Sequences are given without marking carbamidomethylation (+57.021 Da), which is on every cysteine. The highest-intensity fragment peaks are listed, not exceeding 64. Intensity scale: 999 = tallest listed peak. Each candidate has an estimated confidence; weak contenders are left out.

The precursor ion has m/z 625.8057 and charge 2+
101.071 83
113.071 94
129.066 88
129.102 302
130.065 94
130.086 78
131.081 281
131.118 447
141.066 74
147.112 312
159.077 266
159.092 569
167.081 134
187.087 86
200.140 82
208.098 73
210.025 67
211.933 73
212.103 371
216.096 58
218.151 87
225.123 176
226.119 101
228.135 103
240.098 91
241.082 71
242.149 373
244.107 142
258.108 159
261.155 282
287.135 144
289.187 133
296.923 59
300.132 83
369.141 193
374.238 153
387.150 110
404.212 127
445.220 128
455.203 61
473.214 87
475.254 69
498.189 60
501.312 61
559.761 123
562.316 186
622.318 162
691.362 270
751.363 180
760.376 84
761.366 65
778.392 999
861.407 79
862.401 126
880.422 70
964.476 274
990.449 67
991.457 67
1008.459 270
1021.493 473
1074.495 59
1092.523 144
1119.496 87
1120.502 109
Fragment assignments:
778.392 y7
159.092 imm. W
1021.493 y9
212.103 b3-H2O
147.112 y1
129.102 y1-H2O
261.155 y2
131.081 a2
964.476 y8
691.362 y6
159.077 b2
562.316 y5
374.238 y3
287.135 b4
1092.523 y10
244.107 int(GW)
445.220 a5
228.135 int(LN)
129.066 int(AG)
473.214 b5
760.376 y7-H2O
101.071 int(AG-CO)
200.140 int(LN-CO)
130.086 y1-NH3
141.066 b2-H2O
991.457 b10 13C
990.449 b10
761.366 y7-NH3
455.203 b5-H2O
216.096 int(SAG)
Candidates, best first: {"ASAGWSESTLNK": "secure"}
Modifications: none | Elemental formula: C53H83N15O20 | Theoretical neutral mass: 1249.5939 Da | Share of listed intensity explained: 59% | Bonds covered: 9 of 11 | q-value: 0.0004 | Precursor neutral mass: 1249.597 Da
Probable co-eluting peptide: LQEQEFADAAK, 2+, precursor 625.31. Ions: y2 218.151, b2 242.149, y3 289.187, y4 404.212, y6 622.318, y7 751.363, y9 1008.459

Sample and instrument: Proteolysis: trypsin.